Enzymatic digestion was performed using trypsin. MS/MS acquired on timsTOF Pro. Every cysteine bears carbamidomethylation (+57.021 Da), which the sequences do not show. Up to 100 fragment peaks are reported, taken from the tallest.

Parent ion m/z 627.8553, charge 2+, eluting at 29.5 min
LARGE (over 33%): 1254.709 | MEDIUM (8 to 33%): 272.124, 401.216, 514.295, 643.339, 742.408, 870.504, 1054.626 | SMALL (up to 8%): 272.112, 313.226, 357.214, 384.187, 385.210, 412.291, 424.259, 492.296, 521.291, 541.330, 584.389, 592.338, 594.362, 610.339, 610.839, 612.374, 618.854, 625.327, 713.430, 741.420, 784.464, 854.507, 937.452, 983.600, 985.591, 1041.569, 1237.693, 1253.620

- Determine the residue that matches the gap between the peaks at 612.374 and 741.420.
  Observed 129.046, residue mass 129.043, matched to glutamate (E).

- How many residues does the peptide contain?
  A total of 11 residues.

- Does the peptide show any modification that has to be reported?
  Nope.

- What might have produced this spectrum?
  AEALKVEIPER [0.99]

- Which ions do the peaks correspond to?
  precursor	1254.709
y6	742.408
y7	870.504
y5	643.339
y9	1054.626
b3	272.124
y4	514.295
y3	401.216
b8	854.507
a4	357.214
b6	612.374
b4	385.210
y3-NH3	384.187
b6-H2O	594.362
b7	741.420
ALK internal	313.226
y8	983.600
y10²⁺	592.338
ALKV internal	412.291
y8²⁺	492.296
y5-H2O	625.327
precursor-H2O²⁺	618.854

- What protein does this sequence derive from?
  Hot dog superfamily thioesterase (CCNA_00361, A0A0H3C3E4), residues 138 to 148.